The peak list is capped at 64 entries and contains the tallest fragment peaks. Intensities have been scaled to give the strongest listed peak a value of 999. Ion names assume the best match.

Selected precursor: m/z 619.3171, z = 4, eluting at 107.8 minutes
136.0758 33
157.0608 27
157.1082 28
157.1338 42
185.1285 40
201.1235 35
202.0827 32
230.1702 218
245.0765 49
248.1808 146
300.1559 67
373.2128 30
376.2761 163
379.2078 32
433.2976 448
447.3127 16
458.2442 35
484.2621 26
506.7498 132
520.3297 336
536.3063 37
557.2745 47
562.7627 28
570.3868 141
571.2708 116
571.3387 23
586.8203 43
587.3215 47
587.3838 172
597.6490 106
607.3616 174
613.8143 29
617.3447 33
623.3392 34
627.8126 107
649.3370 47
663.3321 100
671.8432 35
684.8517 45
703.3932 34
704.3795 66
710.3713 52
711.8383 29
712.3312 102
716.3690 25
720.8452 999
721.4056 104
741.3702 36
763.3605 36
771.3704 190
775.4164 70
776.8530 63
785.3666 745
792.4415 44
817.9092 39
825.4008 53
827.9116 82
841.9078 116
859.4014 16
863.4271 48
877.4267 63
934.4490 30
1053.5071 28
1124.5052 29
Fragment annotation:
* 376.2761 = y1 +K(tmt)
* 433.2976 = y2 +G
* 520.3297 = y3 +S
* 607.3616 = y4 +S
* 721.4056 = y5 +N
* 792.4415 = y6 +A
* 484.2621 = b4
* 741.3702 = b6 +QE
* 506.7498 = b8(2+) +RD
* 571.2708 = b9(2+) +E
* 627.8126 = b10(2+) +L
* 663.3321 = b11(2+) +A
* 720.8452 = b12(2+) +D
* 785.3666 = b13(2+) +E
* 841.9078 = b14(2+) +I
* 877.4267 = b15(2+) +A
* 934.4490 = b16(2+) +N
* 703.3932 = y5-18
* 704.3795 = y5-17
* 775.4164 = y6-17
* 1124.5052 = b9-17
* 562.7627 = b9-17(2+)
* 711.8383 = b12-18(2+)
* 712.3312 = b12-17(2+)
* 776.8530 = b13-17(2+)
* 157.1338 = LA-28 internal
* 185.1285 = LA internal
* 202.0827 = NS internal
* 245.0765 = DE internal
* 300.1559 = LAD internal
* 230.1702 = cleaved tag
Peptide: RQAQQERDELADEIANSSGK(tmt)
How sure: very high, 99%
Mods: a TMT 6/10/11-plex tag on K20
Elemental formula: C97[13C]4H169N32[15N]O39
Intensity explained: 72%
Bonds covered: 14 of 19
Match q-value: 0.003
Species: Homo sapiens
Precursor neutral mass: 2473.239 Da

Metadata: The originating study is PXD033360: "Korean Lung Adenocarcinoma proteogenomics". The sample material stems from Homo sapiens. Cleaved with trypsin. Setup: Q Exactive, HCD.